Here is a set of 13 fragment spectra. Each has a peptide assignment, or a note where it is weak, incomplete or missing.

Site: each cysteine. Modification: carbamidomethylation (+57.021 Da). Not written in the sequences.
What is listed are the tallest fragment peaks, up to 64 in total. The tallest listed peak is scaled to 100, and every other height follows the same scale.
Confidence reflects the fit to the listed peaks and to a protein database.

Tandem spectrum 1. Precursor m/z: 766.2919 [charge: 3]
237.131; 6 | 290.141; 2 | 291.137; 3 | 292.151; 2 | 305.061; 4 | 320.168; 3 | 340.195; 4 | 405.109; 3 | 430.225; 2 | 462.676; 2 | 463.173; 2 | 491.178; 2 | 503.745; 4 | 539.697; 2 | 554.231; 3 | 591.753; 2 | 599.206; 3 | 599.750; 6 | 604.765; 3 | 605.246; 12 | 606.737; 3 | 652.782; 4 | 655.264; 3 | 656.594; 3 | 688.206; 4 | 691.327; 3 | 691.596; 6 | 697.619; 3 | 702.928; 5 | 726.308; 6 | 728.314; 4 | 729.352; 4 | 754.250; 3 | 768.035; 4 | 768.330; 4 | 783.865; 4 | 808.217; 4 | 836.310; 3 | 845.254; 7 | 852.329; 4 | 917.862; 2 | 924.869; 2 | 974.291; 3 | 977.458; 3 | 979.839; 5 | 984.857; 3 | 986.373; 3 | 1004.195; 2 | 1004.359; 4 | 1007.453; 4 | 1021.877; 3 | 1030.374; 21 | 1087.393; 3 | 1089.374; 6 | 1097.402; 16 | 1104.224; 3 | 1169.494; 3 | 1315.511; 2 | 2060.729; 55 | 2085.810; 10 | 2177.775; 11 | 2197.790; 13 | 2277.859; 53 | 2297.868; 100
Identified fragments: 290.141 is y2, 599.750 is y10^2
Likeliest peptide: NWEDEDFYDSDDDTFLDR (toss-up, 60%)

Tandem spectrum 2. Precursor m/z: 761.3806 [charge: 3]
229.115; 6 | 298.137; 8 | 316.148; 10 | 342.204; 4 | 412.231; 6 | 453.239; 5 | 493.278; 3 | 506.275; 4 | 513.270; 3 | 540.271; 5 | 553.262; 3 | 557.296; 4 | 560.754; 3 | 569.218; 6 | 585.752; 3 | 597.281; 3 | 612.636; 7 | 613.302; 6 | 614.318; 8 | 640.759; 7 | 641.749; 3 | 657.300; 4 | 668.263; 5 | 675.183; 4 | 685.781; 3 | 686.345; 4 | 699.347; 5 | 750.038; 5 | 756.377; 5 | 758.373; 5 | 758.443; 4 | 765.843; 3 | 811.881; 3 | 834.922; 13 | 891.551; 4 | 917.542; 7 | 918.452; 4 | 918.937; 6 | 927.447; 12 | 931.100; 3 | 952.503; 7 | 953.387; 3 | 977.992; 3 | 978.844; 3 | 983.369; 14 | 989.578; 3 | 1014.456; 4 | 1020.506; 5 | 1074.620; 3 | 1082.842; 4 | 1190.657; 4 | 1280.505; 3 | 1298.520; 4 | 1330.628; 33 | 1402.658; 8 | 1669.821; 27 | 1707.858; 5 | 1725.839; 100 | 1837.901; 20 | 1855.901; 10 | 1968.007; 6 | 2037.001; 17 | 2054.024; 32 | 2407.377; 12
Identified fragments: 1330.628 is y10, 834.922 is y14^2, 1725.839 is y15, 927.447 is y16^2, 2054.024 is y18, 229.115 is b2, 316.148 is b3, 557.296 is b5, 614.318 is b6, 952.503 is b10, 513.270 is y4-H2O, 657.300 is y10-NH3^2, 1707.858 is y15-H2O, 918.452 is y16-H2O^2, 918.937 is y16-NH3^2, 2037.001 is y18-NH3, 298.137 is b3-H2O, 540.271 is b5-NH3, 597.281 is b6-NH3
Likeliest peptide: DISLQGPGLAPEHCYIENLR (very likely, 90%)
Theoretical neutral mass: 2281.1161 Da
Protein match: Pleckstrin homology-like domain family B member 1 (PHLDB1, Q86UU1)

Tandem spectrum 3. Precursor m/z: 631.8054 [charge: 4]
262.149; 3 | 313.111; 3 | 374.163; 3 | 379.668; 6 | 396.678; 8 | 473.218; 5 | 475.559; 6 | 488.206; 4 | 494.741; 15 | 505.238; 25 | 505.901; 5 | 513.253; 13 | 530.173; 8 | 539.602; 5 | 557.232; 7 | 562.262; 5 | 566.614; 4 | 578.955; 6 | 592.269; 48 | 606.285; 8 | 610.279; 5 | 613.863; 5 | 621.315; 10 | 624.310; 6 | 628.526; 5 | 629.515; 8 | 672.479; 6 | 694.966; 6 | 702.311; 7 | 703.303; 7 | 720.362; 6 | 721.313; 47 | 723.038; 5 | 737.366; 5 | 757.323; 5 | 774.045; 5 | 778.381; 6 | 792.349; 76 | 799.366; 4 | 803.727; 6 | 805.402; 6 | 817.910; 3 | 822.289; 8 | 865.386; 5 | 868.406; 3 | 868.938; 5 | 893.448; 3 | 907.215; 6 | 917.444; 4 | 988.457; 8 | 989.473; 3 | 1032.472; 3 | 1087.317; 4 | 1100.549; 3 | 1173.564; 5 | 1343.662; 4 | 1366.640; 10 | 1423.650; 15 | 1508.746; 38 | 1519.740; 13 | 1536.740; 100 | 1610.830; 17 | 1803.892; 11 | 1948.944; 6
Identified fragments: 262.149 is y2, 505.238 is y4, 592.269 is y5, 721.313 is y6, 792.349 is y7, 396.678 is y7^2, 494.741 is y9^2, 475.559 is y13^3, 1366.640 is b12, 1423.650 is b13, 1536.740 is b14, 1803.892 is b17, 374.163 is y3-NH3, 488.206 is y4-NH3, 703.303 is y6-H2O, 893.448 is b17-H2O^2, 1508.746 is a14
Likeliest peptide: GHPSPTLSWHHEGLPVAESNESR (very likely, 90%)
Theoretical neutral mass: 2523.1891 Da
Protein match: Hemicentin-2 (HMCN2, Q8NDA2)

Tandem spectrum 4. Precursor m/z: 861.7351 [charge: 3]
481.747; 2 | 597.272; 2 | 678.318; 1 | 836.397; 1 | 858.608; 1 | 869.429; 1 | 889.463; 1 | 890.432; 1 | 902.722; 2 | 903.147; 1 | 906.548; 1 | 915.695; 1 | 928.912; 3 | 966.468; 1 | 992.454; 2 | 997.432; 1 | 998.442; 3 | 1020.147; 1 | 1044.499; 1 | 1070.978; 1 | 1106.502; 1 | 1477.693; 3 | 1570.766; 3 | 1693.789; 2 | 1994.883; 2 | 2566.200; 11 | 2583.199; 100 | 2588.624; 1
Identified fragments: 678.318 is y5, 481.747 is y7^2, 1477.693 is y11, 1693.789 is y13, 928.912 is y14^2, 997.432 is y15^2, 1070.978 is y16^2, 890.432 is b7, 1106.502 is b9, 2583.199 is parent
Likeliest peptide: ESILFHYTDWVDDQRPENYR (very likely, 90%)
Theoretical neutral mass: 2582.1826 Da
Protein match: Cholinesterase (BCHE, P06276)

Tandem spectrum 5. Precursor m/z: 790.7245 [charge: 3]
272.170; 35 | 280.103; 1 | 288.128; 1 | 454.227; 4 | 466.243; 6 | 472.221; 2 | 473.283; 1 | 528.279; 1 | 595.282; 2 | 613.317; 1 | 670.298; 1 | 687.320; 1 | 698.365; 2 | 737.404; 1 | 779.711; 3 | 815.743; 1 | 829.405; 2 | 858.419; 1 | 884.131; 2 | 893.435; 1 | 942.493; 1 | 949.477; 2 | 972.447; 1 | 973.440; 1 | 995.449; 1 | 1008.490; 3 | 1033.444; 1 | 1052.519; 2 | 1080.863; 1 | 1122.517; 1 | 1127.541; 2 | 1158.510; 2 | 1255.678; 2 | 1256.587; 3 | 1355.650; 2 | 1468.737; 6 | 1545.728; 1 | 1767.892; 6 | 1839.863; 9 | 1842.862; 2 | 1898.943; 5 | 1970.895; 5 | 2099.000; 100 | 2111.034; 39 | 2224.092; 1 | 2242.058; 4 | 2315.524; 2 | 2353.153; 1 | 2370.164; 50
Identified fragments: 272.170 is y2, 737.404 is y6, 829.405 is y13^2, 893.435 is y14^2, 1898.943 is y15, 2111.034 is y17, 2242.058 is y18, 472.221 is b4, 1127.541 is b9, 2099.000 is b17, 2224.092 is y18-H2O, 2370.164 is parent, 454.227 is PDLQ internal, 466.243 is PPRD internal
Likeliest peptide: KMPDLQLDWTFEEPPRDPR (very likely, 90%)
Theoretical neutral mass: 2369.1474 Da
Protein match: Vinexin (SORBS3, O60504)

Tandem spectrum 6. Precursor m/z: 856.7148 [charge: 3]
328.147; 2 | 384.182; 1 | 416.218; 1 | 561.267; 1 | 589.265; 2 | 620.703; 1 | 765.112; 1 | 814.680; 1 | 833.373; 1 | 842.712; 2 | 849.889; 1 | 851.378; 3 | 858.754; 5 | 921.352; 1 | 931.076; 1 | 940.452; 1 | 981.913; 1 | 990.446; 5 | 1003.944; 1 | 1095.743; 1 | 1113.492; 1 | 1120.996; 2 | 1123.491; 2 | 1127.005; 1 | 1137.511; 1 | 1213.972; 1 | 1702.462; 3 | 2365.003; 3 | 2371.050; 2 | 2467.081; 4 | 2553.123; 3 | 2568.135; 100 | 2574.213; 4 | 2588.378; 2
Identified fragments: 416.218 is y4, 1123.491 is y9, 990.446 is y16^2, 1120.996 is y18^2, 2467.081 is y20, 328.147 is b3, 589.265 is b5, 2365.003 is b19, 981.913 is y16-NH3^2, 561.267 is a5, 2568.135 is parent
Likeliest peptide: TPENFPCKNLDENYCRNPDGK (very likely, 90%)
Theoretical neutral mass: 2567.1169 Da
Protein match: Plasminogen (PLG, P00747)

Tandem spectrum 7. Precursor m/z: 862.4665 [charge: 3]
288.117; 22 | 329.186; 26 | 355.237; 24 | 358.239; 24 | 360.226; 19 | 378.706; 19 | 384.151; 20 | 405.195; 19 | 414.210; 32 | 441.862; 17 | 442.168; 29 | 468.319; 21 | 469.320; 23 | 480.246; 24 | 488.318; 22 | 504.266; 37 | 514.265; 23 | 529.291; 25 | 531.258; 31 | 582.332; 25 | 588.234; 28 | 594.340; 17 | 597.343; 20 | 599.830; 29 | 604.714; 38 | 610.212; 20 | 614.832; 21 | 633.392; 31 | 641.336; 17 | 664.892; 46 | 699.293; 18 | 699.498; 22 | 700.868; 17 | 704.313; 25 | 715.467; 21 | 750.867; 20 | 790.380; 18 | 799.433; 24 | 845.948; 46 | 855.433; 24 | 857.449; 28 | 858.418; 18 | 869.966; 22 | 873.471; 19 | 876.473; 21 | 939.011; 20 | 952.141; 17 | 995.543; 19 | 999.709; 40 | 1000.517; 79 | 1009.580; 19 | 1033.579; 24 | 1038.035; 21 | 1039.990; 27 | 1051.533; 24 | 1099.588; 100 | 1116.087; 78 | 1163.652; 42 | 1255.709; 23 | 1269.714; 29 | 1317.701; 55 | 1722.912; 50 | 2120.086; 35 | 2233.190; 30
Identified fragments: 1000.517 is y10, 1099.588 is y11, 599.830 is y12^2, 700.868 is y14^2, 1116.087 is y21^2, 355.237 is b3, 468.319 is b4, 799.433 is y16-NH3^2
Likeliest peptide: LLQLQNFNTLMAVVGGLSHSSISR (very likely, 90%)
Theoretical neutral mass: 2584.3795 Da
Protein match: RAS guanyl-releasing protein 2 (RASGRP2, Q7LDG7)

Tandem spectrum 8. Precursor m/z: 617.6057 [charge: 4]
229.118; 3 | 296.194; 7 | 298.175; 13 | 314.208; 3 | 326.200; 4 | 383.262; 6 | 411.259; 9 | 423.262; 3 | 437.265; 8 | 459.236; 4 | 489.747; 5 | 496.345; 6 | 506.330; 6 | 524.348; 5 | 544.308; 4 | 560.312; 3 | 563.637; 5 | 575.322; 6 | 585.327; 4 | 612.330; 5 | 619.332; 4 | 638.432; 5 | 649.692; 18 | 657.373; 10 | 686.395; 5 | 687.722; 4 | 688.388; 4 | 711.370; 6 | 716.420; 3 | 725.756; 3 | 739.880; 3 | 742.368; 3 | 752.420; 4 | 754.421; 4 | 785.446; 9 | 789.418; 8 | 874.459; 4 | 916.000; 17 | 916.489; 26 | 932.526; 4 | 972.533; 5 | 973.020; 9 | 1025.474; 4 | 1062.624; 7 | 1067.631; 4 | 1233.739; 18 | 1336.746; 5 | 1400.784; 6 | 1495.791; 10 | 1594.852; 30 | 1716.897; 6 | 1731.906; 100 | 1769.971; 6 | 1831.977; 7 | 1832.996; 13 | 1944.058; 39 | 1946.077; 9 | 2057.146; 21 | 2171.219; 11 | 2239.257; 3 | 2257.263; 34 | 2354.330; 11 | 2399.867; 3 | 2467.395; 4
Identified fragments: 560.312 is y5, 657.373 is y6, 754.421 is y7, 1495.791 is y13, 1594.852 is y14, 1731.906 is y15, 916.000 is y16^2, 1944.058 is y17, 972.533 is y17^2, 2057.146 is y18, 686.395 is y18^3, 2257.263 is y20, 2354.330 is y21, 785.446 is y21^3, 298.175 is b3, 411.259 is b4, 524.348 is b5, 739.880 is y13-NH3^2, 789.418 is y14-NH3^2, 2239.257 is y20-H2O, 506.330 is b5-H2O, 2467.395 is parent, 314.208 is SLL internal
Likeliest peptide: LPSLLLVHVCARPEKPPGQVTR (near certain, 99%)
Theoretical neutral mass: 2466.3893 Da
Protein match: Alpha-L-iduronidase (IDUA, P35475)

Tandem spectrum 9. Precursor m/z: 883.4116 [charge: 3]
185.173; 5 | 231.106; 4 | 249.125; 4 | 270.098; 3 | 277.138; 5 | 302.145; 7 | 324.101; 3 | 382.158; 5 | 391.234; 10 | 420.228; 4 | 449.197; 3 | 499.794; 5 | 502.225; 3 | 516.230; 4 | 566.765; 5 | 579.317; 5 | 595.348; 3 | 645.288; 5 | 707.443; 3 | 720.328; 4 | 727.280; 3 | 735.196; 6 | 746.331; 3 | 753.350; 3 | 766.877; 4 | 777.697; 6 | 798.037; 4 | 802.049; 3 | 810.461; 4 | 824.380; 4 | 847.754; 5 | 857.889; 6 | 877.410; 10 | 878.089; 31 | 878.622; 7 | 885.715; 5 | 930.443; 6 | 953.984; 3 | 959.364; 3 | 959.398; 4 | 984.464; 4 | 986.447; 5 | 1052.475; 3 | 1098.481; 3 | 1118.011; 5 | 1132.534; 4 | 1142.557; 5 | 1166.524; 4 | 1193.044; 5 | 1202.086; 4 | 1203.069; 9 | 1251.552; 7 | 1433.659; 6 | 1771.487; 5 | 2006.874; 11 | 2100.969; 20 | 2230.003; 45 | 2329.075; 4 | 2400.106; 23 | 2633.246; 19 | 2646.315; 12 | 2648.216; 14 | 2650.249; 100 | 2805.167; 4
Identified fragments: 579.317 is y9^2, 2100.969 is y16, 2230.003 is y17, 2329.075 is y18, 2400.106 is y19, 249.125 is b2, 1251.552 is b20^2, 984.464 is y15-H2O^2, 302.145 is b3-H2O, 645.288 is b6-H2O, 877.410 is parent-H2O^3, 2648.216 is parent
Likeliest peptide: FTAVEDQYYCVDCYKNFVAKK (very likely, 90%)
Theoretical neutral mass: 2647.2087 Da
Protein match: Four and a half LIM domains protein 1 (FHL1, Q13642)

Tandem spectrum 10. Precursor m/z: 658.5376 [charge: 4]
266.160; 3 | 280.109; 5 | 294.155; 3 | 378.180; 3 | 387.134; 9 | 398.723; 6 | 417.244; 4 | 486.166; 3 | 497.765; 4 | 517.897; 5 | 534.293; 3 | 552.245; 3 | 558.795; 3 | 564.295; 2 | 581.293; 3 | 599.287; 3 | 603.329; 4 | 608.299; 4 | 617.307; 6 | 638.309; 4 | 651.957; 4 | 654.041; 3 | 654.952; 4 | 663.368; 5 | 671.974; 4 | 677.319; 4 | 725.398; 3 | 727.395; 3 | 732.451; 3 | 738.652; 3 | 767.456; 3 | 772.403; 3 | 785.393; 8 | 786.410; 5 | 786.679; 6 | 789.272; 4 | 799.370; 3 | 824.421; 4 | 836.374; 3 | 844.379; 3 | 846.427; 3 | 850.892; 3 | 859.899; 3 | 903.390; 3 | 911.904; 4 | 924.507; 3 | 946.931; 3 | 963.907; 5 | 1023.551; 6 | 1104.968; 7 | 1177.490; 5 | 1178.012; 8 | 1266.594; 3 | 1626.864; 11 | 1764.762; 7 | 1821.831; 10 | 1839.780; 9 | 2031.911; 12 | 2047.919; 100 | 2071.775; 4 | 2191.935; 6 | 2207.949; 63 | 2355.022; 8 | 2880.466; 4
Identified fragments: 785.393 is y6, 799.370 is y12^2, 1821.831 is y14, 2047.919 is y16, 2207.949 is y17, 2355.022 is y18, 1178.012 is y18^2, 266.160 is y2-H2O, 654.041 is parent-H2O^4, 387.134 is CPE internal
Likeliest peptide: EFFCPEHSECICHICLVEHK (very likely, 90%)
Theoretical neutral mass: 2630.1175 Da
Protein match: E3 ubiquitin/ISG15 ligase TRIM25 (TRIM25, Q14258)

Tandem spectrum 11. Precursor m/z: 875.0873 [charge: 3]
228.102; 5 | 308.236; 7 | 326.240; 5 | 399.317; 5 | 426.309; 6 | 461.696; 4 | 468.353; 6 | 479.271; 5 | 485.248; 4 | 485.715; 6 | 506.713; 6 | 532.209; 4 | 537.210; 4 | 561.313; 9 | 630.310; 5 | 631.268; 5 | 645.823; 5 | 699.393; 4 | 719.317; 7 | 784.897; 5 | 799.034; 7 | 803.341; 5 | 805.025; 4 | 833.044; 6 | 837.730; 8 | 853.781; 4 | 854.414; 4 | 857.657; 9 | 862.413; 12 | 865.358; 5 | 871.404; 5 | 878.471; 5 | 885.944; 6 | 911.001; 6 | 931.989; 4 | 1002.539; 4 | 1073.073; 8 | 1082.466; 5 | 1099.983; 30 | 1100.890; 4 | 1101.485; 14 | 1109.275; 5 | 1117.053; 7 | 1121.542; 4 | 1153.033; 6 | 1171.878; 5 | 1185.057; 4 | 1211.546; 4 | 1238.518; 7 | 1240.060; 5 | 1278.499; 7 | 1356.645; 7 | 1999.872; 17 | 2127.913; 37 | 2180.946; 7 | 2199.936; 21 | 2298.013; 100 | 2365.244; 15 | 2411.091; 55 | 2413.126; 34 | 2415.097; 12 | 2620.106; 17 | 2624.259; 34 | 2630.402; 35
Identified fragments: 854.414 is y6, 2127.913 is y17, 1099.983 is y18^2, 2298.013 is y19, 2411.091 is y20, 326.240 is b3, 561.313 is b10^2, 2180.946 is y18-H2O, 308.236 is b3-H2O, 485.248 is AEQR internal
Likeliest peptide: IVIVAEQRPDSTEEDSFQWMSR (very likely, 90%)
Theoretical neutral mass: 2622.2384 Da
Protein match: Disco-interacting protein 2 homolog C (DIP2C, Q9Y2E4)

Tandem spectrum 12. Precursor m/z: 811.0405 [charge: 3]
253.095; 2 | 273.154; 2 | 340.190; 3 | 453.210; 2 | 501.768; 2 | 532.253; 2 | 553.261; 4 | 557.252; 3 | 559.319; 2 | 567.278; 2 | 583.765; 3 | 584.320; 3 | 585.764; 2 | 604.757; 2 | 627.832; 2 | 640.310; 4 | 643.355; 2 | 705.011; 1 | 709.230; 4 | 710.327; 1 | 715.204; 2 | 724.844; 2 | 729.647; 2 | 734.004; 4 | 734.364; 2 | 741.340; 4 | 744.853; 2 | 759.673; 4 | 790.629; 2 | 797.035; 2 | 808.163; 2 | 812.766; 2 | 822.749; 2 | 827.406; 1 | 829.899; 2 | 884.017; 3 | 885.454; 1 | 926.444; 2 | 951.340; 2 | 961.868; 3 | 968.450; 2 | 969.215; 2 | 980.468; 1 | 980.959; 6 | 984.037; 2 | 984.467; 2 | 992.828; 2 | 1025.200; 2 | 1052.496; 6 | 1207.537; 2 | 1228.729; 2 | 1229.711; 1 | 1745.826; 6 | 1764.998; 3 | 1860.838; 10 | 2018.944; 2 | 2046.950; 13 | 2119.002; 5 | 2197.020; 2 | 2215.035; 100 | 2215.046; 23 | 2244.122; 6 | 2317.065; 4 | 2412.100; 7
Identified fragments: 453.210 is y7^2, 829.899 is y13^2, 1745.826 is y14, 1860.838 is y15, 980.468 is y16^2, 2046.950 is y17, 2215.035 is y19, 2197.020 is y19-H2O, 553.261 is b6-H2O, 253.095 is DH internal, 340.190 is PLE internal
Likeliest peptide: DTPASVDSIPLEWDHDYDLSR (very likely, 90%)
Theoretical neutral mass: 2430.0975 Da
Protein match: Nesprin-1 (SYNE1, Q8NF91)

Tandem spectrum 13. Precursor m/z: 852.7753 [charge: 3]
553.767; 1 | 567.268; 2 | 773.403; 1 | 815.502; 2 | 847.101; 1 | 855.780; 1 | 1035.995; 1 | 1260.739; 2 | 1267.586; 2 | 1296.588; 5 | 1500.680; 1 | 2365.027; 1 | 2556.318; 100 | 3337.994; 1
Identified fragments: 815.502 is y7, 1260.739 is y12, 567.268 is b9^2, 1296.588 is b10, 1500.680 is b12, 1035.995 is b18^2, 847.101 is parent-NH3^3, 2556.318 is parent
Likeliest peptide: RHHSDLYSHYFGGLAETVLVVR (toss-up, 60%)

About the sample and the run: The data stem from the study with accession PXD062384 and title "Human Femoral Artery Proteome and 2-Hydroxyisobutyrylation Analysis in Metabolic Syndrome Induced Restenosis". The material is from Homo sapiens. The proteins were cleaved with trypsin. Spectrometer: timsTOF Pro. These are deconvoluted peaks, so an ion of higher charge, the precursor included, can appear at its 1+ m/z.